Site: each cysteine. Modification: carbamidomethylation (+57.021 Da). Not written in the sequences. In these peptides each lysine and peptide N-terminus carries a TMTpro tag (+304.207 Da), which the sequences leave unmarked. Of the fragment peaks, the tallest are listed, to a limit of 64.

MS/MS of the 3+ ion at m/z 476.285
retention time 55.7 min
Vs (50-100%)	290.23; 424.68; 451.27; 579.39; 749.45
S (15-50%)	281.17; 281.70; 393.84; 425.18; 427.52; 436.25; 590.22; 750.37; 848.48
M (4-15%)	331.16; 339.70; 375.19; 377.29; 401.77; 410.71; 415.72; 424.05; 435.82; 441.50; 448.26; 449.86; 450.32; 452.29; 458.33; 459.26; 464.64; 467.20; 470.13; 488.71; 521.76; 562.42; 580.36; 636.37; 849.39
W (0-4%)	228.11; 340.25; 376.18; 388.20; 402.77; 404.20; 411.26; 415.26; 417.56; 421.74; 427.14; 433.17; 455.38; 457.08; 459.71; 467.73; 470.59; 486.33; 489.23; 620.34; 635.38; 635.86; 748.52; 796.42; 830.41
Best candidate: SLDEVQK (high)
Elemental formula: C50[13C]14H109N11[15N]4O20
Calculated mass: 1425.8324 Da
Explained intensity: 59%
Cleavages seen: 4 of 6
Protein: tRNA-dependent lipid II--amino acid ligase (KY5_4039, A0A291QC39)
Position in protein: 185-191
Organism: Streptomyces formicae
Residues whose order the peaks leave open: S1-D3
Fragment matches: 290.23 = y2²⁺, 339.70 = y3²⁺, 375.19 = b4²⁺, 415.72 = b5-H2O²⁺, 424.68 = b5²⁺, 451.27 = y1, 452.29 = y1 M+1, 562.42 = y2-NH3, 579.39 = y2, 580.36 = y2 M+1, 620.34 = b3, 749.45 = b4, 750.37 = b4 M+1, 848.48 = b5, 849.39 = b5 M+1

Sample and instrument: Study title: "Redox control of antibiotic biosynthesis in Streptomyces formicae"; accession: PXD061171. Sample from Streptomyces formicae. The study examines how the formicamycin biosynthetic gene cluster in Streptomyces formicae is regulated by its pathway-specific regulators, including the redox-sensitive MarR-family repressor ForJ. Whole-cell proteomics compared wild type with a forJ deletion mutant grown on solid medium, using TMT16plex multiplexing with high-pH reversed-phase fractionation. Conditions of this sample: material: whole-cell biomass; medium: SFM agar; time: 5 days growth. The sample was digested using trypsin. Acquisition details: instrument Orbitrap Eclipse, fragmentation CID. Expect fragment mass errors of up to 0.5 m/z.